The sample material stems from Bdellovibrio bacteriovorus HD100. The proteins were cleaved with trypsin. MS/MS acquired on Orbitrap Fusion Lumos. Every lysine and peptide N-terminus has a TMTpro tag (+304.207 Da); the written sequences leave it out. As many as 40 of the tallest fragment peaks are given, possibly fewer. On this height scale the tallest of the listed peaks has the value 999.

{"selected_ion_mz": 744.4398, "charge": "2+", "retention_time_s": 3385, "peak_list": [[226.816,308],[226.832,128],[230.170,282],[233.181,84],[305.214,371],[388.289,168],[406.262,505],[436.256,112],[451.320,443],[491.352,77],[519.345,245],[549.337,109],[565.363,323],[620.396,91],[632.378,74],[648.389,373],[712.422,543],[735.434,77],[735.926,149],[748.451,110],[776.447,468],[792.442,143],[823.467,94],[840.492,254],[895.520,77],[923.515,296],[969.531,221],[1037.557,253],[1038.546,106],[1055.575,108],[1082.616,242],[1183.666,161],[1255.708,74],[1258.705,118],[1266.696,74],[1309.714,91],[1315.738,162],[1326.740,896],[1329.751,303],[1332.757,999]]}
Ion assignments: y1+ (451.320), y2+ (565.363), y4+ (840.492), y5+ (969.531), y6+ (1082.616), b1+ (406.262), b2+ (519.345), b3+ (648.389), b4+ (776.447), b5+ (923.515), b6+ (1037.557), y4-NH3+ (823.467), a2+ (491.352), a3+ (620.396), a4+ (748.451), a5+ (895.520), prec-H2O++ (735.434), prec-NH3++ (735.926), intact tag (305.214)
Top candidate: TIEQFNK [0.99]
Modified residues: only the fixed ones
Molecular formula: C55[13C]14H112N12[15N]4O19
Monoisotopic mass: 1486.8641 Da
Error: +0.7 ppm
Organism: Bdellovibrio bacteriovorus
Stretches of unproven order: none